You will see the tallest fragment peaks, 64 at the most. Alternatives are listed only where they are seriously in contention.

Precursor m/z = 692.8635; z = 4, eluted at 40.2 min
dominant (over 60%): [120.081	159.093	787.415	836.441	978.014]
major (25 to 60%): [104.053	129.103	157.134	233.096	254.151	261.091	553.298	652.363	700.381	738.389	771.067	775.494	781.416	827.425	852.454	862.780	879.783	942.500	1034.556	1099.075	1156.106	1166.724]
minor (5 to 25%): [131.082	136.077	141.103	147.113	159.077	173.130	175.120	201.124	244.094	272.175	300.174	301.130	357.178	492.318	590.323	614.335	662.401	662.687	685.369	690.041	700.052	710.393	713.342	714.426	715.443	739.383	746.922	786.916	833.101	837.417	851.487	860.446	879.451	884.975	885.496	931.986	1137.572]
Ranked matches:
  GTLWNELADFEVKKGDIAEVSGYVK	0.99
PTMs: none | Chemical formula: C126H194N30O40 | Bond coverage: 15 of 24 | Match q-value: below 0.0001 | From protein: Replication protein A (rpa, Q6LYF9) | Residues: 224-248 | Protein's organism: Methanococcus maripaludis | Order not fixed by the main ion series: G1-T2, F10-E11, V12-K14, G15-I17, S21-V24
Interpreted peaks:
120.081	immonium F
129.103	y1-18
131.082	a2
136.077	immonium Y
147.113	y1
159.077	b2
159.093	immonium W
244.094	internal NE
254.151	b3-18
272.175	internal LW-28
300.174	internal LW
301.130	internal WN
357.178	internal NEL
553.298	y5
590.323	y16^3
652.363	y6
690.041	y19^3
739.383	b20^3
746.922	y14^2
771.067	y21^3
781.416	y7
833.101	y22^3
852.454	y8
884.975	y16^2
942.500	y17^2
978.014	y18^2
1034.556	y19^2
1099.075	y20^2
1137.572	y11
1156.106	y21^2

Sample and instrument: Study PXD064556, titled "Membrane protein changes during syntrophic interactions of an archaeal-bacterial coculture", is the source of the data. Species in the dataset: Nitratidesulfovibrio vulgaris str. Hildenborough and Methanococcus maripaludis S2. Recorded for this sample: material: whole cells; medium: CCMA medium, anaerobic, 37 °C; time: stationary phase. Digestion was done with trypsin. Fragment spectra were generated by HCD and measured on Orbitrap Exploris 480.